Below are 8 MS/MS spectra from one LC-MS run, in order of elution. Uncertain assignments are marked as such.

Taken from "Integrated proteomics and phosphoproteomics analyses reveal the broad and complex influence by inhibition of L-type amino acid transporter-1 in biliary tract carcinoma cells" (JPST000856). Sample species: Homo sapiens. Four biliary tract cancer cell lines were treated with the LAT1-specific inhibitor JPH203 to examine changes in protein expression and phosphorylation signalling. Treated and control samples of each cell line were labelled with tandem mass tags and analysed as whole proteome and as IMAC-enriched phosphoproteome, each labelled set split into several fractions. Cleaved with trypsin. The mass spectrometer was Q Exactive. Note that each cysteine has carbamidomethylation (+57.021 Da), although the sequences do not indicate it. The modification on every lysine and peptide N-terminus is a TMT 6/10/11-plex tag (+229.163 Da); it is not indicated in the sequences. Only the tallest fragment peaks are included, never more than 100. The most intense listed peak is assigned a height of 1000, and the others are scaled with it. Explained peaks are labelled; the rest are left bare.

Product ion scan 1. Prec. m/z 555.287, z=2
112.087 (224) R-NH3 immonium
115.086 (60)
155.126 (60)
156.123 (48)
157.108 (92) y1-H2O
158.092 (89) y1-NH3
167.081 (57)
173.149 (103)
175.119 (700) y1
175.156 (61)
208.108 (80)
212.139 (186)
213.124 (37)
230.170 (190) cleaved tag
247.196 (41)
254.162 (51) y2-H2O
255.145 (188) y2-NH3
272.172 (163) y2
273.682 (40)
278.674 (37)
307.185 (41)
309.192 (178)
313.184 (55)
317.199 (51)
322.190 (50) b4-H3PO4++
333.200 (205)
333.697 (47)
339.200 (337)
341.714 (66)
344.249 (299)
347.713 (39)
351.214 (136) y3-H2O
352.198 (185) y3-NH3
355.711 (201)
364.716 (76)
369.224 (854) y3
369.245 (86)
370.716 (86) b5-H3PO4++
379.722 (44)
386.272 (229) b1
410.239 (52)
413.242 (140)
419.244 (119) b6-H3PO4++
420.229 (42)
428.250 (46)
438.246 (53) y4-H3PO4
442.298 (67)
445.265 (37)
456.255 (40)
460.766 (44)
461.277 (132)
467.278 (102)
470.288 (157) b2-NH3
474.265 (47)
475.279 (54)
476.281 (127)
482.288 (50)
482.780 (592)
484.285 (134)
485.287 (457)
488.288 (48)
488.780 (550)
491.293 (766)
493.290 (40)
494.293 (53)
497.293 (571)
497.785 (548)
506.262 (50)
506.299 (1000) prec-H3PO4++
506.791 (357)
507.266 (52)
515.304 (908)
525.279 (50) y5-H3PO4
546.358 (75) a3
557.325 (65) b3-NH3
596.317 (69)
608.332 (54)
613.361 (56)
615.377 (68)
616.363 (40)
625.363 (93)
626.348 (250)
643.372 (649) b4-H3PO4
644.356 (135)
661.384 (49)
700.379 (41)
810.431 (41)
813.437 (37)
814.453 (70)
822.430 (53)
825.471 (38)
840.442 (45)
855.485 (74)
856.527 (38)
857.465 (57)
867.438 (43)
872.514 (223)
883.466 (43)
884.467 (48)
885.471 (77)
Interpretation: RTSS[Phospho]PPR (confidence 90%) / RTS[Phospho]SPPR (confidence 5%)
PTMs: phosphorylation on S4
Bond coverage: 4 of 6
Protein's organism: Homo sapiens

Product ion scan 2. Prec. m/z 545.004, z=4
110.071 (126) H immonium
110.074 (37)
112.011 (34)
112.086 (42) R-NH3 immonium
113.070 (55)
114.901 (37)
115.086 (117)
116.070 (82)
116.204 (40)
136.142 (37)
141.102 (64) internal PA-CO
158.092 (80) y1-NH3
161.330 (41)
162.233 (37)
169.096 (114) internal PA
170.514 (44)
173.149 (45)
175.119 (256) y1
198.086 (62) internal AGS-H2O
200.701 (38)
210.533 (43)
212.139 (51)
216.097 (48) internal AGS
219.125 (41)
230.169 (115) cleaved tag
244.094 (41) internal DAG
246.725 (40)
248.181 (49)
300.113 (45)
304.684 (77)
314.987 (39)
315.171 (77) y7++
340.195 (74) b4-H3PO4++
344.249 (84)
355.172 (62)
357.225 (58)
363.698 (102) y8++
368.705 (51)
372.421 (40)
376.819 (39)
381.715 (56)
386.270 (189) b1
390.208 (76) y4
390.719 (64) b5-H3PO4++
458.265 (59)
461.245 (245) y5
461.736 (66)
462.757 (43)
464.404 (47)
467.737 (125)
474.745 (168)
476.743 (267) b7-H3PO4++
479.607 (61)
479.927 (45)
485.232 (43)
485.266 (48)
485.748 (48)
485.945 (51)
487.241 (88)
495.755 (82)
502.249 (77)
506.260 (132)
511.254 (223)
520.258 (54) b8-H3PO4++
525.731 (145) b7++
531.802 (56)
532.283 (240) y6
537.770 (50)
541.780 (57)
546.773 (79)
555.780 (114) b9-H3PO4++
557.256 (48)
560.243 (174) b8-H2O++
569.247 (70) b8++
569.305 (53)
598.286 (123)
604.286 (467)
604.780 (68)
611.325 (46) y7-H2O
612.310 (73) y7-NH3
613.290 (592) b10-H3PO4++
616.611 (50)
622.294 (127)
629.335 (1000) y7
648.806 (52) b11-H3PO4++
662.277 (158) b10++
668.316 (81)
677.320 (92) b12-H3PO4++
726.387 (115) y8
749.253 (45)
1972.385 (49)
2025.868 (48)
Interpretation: RHS[Phospho]STGDSADAGPPAAGSAR (confidence 50%) / RHSS[Phospho]TGDSADAGPPAAGSAR (confidence 45%)
Protein's organism: Homo sapiens

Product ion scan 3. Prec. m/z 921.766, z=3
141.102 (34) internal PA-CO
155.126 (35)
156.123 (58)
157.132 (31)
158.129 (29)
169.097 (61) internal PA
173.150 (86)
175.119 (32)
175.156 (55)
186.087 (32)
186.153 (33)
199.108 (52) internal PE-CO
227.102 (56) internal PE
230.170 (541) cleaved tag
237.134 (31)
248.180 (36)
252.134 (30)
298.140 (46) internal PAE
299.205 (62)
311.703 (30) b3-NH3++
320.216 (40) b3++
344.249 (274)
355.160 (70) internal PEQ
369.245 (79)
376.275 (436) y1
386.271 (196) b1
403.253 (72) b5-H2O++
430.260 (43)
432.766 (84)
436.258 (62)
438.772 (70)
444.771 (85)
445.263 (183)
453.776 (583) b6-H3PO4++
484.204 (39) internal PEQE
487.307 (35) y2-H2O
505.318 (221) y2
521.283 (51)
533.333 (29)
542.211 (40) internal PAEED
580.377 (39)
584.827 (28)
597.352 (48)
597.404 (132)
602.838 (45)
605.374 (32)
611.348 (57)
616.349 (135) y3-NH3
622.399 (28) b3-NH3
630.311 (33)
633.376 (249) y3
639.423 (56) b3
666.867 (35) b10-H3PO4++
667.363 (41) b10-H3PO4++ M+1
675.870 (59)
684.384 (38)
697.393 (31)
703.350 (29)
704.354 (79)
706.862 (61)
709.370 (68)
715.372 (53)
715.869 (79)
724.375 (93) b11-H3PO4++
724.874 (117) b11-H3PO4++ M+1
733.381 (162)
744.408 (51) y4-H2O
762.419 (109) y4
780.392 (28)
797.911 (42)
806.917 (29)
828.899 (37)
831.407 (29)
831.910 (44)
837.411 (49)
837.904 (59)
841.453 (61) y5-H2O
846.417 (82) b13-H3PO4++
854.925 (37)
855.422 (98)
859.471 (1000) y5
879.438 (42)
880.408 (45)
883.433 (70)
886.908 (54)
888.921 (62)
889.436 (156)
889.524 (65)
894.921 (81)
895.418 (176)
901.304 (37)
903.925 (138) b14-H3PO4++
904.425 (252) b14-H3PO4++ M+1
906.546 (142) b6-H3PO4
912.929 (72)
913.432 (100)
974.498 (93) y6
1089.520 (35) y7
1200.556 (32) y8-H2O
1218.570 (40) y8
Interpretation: RPRPST[Phospho]PAEEDEDDPEQEK (confidence 50%) / RPRPS[Phospho]TPAEEDEDDPEQEK (confidence 45%)
Protein's organism: Homo sapiens

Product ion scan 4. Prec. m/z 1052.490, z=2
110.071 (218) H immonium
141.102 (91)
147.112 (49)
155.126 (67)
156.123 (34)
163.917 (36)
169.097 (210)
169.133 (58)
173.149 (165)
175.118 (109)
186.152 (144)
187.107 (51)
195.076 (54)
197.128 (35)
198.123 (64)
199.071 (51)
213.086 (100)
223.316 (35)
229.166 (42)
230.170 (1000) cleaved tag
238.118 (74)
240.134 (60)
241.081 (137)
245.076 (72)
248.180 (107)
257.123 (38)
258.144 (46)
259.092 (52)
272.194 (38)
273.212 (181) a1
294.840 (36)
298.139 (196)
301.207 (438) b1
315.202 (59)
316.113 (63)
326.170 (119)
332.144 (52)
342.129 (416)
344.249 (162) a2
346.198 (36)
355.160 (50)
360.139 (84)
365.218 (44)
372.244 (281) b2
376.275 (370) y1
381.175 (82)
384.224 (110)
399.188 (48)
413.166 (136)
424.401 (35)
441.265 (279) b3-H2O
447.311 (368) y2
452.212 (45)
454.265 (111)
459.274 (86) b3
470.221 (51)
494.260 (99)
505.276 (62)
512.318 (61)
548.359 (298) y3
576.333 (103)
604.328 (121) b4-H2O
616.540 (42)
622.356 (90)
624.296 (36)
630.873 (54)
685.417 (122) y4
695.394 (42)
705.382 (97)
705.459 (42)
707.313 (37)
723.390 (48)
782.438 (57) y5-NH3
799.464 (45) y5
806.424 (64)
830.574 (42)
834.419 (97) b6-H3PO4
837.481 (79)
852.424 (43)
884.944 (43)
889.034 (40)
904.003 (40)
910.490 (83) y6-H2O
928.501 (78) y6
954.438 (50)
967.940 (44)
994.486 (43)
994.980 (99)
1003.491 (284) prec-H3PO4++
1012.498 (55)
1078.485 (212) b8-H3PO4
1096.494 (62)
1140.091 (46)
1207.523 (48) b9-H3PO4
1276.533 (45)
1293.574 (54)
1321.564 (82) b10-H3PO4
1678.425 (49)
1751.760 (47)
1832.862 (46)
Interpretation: AASYT[Phospho]EEDENHTAK (confidence 65%) / AAS[Phospho]YTEEDENHTAK (confidence 35%)
Protein's organism: Homo sapiens

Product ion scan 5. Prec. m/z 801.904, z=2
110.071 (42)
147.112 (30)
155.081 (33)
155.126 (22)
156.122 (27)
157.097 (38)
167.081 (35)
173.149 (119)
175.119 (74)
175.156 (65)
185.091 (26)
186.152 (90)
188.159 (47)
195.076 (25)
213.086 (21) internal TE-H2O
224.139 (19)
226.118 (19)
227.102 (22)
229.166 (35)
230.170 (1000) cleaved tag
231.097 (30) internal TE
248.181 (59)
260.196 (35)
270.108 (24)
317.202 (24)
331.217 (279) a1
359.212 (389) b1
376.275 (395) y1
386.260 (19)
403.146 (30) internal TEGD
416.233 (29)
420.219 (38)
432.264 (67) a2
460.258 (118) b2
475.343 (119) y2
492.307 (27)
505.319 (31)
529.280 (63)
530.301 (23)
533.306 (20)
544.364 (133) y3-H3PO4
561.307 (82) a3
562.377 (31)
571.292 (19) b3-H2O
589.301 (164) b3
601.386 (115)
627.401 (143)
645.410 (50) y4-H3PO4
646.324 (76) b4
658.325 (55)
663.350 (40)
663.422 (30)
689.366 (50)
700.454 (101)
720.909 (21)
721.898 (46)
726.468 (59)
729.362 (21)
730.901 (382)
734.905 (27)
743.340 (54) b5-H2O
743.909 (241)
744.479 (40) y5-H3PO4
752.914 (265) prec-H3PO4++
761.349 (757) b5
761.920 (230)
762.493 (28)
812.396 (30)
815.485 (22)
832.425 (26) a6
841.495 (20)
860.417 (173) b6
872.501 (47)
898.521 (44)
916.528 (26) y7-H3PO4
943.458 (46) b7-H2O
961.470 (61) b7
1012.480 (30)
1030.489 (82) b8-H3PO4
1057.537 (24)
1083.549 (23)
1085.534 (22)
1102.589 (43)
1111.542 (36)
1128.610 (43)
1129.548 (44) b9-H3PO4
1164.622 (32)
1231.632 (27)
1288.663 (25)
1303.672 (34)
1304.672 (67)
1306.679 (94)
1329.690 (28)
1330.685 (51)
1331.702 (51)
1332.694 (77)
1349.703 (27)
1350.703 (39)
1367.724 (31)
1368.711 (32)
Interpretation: ETEGDVTS[Phospho]VK (confidence 85%) / ETEGDVT[Phospho]SVK (confidence 10%)
PTMs: phosphorylation on S8
Bond coverage: 9 of 9
Protein's organism: Homo sapiens

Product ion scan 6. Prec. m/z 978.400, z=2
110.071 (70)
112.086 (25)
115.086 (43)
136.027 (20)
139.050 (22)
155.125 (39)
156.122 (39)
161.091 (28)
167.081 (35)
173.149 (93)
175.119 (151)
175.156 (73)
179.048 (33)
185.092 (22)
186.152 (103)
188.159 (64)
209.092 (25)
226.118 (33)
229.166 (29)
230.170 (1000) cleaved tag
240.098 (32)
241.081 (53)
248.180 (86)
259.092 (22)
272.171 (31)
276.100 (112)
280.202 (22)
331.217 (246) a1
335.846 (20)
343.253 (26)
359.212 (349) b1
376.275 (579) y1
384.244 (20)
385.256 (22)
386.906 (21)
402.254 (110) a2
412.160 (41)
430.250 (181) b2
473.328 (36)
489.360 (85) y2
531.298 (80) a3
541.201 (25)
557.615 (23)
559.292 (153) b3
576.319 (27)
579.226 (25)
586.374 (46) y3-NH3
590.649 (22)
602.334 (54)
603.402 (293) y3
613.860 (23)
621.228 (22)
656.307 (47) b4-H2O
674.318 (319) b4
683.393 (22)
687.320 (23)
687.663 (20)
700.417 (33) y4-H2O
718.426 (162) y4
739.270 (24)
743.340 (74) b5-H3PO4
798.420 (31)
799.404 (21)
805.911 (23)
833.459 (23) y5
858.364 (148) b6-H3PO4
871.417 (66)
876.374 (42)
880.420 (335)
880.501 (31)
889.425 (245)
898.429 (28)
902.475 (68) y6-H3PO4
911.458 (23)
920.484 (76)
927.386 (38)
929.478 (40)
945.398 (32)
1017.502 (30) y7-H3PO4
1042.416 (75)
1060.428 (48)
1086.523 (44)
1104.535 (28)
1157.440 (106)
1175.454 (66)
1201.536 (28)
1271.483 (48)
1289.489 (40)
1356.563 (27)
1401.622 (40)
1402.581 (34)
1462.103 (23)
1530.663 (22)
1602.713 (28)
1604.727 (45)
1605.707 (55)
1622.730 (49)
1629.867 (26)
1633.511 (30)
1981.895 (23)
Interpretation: EAEDS[Phospho]DS[Phospho]DDNIK (confidence 99%)
PTMs: phosphorylation on S5 and phosphorylation on S7
Bond coverage: 9 of 11
Protein's organism: Homo sapiens

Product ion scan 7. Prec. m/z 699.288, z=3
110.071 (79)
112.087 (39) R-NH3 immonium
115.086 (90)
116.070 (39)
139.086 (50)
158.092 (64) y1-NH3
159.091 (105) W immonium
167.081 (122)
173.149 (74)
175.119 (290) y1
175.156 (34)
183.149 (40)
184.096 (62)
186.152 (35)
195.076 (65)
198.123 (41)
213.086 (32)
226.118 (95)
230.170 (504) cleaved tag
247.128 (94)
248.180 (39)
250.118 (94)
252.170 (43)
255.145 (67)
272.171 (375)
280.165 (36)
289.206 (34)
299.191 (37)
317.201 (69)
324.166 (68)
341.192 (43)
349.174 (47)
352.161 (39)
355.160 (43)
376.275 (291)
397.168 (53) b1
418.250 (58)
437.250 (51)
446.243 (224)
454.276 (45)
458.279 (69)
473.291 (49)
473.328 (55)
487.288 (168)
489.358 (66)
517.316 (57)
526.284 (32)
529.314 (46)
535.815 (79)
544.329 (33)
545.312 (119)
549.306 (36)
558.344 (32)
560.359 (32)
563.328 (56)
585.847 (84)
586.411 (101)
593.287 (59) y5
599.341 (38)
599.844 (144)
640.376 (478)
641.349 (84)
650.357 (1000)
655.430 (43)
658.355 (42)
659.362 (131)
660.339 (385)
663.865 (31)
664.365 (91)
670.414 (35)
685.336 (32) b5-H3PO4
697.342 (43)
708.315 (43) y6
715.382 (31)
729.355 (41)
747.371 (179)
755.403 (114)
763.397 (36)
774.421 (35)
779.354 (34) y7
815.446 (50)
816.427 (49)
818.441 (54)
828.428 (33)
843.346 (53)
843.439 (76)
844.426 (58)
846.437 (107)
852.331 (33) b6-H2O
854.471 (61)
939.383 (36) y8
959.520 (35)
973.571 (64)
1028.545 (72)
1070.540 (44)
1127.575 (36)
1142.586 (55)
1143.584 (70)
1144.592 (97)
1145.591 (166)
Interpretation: S[Phospho]PSSDSWTCADTSTER (confidence 30%) / SPSS[Phospho]DSWTCADTSTER (confidence 25%) / SPS[Phospho]SDSWTCADTSTER (confidence 25%) / SPSSDS[Phospho]WTCADTSTER (confidence 10%)
Protein's organism: Homo sapiens

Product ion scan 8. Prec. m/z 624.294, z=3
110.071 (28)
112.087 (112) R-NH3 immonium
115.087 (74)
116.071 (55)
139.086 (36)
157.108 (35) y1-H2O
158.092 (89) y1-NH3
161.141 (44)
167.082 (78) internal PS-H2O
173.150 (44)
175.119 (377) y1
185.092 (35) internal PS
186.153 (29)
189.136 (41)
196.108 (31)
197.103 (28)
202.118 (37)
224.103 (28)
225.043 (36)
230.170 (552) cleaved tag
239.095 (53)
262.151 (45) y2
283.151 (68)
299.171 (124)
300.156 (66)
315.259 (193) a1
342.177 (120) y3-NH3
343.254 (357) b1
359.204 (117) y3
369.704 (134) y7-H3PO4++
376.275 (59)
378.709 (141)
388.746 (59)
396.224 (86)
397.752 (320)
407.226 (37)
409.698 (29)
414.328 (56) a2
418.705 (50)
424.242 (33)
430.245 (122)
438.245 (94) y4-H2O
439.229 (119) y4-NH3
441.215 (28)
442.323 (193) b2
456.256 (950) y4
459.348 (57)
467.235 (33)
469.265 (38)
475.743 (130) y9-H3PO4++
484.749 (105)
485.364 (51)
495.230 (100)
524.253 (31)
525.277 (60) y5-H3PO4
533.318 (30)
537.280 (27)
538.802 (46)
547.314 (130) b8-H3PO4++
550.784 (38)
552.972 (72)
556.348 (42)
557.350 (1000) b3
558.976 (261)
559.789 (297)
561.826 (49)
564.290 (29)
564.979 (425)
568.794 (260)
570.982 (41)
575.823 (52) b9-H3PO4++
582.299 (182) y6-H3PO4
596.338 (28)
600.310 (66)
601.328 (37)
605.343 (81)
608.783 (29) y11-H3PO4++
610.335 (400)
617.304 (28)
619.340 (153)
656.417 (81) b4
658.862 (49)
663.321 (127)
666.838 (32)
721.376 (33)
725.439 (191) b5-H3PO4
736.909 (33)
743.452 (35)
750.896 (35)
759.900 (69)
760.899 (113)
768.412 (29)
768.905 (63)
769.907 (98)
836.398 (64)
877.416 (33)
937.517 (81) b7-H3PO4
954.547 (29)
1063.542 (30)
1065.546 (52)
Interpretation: LVDVS[Phospho]PDRGS[Phospho]PPSR (confidence 99%)
PTMs: phosphorylation on S5 and phosphorylation on S10
Bond coverage: 8 of 13
Protein's organism: Homo sapiens